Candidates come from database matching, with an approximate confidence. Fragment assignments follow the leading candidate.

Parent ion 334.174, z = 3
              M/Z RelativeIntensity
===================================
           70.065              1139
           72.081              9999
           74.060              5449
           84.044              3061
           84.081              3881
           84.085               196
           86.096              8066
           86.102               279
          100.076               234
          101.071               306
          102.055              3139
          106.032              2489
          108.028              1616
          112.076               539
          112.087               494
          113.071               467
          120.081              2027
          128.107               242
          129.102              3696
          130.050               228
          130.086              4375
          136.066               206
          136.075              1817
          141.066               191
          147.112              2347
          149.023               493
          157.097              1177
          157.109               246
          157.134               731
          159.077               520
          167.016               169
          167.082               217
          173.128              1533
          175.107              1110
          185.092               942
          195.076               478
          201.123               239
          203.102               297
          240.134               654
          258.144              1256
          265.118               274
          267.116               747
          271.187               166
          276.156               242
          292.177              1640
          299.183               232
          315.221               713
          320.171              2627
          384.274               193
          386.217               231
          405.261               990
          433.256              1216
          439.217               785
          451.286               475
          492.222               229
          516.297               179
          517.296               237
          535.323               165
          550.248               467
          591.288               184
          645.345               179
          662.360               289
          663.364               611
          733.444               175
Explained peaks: 86.096 [imm(L/I)] | 74.060 [y1++] | 130.086 [y1-NH3] | 84.081 [imm(K-NH3)] | 129.102 [y1-H2O] | 102.055 [imm(E)] | 84.044 [imm(E-H2O)] | 320.171 [b2] | 147.112 [y1] | 136.075 [imm(Y)] | 292.177 [a2] | 258.144 [y2-H2O] | 433.256 [b3] | 405.261 [a3] | 439.217 [y3] | 112.087 [imm(R-NH3)] | 550.248 [y4-H2O] | 276.156 [y2]
Shortlist: {"RYLEYEK": "very likely"}
Modifications: none
Calculated monoisotopic mass: 999.5025 Da
Share of listed intensity explained: 57%
Bond coverage: 5 of 6
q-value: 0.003
Protein: Ribonucleoside-diphosphate reductase subunit alpha (nrdA, P55982)
Residues: 366-372

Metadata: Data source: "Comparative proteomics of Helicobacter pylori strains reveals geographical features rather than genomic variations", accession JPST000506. Experimental condition: organism: Helicobacter pylori. Digestion was done with trypsin.